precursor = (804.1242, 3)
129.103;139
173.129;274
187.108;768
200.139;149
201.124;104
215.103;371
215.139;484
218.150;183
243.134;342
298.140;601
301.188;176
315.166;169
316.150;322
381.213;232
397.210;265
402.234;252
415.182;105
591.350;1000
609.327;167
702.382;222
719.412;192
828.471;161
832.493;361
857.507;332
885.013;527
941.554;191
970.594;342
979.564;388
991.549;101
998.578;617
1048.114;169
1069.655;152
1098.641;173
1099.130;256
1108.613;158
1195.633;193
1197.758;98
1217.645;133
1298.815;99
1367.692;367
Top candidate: N(+0.98)VTVNILNDQTKVLTQLITGPK, probability 99%
Formula: C106H184N28O35; Matched intensity: 60%; Bonds covered: 13 of 21; Protein's organism: Homo sapiens
Fragment matches: 301.188 -> y3 | 402.234 -> y4 | 857.507 -> y8 | 970.594 -> y9 | 1069.655 -> y10 | 1197.758 -> y11 | 1298.815 -> y12 | 828.471 -> y15++ | 885.013 -> y16++ | 941.554 -> y17++ | 998.578 -> y18++ | 1048.114 -> y19++ | 1098.641 -> y20++ | 215.103 -> b2 | 316.150 -> b3 | 129.103 -> y1-H2O | 298.140 -> b3-H2O | 397.210 -> b4-H2O | 187.108 -> a2 | 173.129 -> int(VT-CO) | 201.124 -> int(VT) | 215.139 -> int(LT) | 315.166 -> int(TVN)

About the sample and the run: Organism(s): Homo sapiens. Proteolysis: trypsin. MS/MS fragmentation: HCD.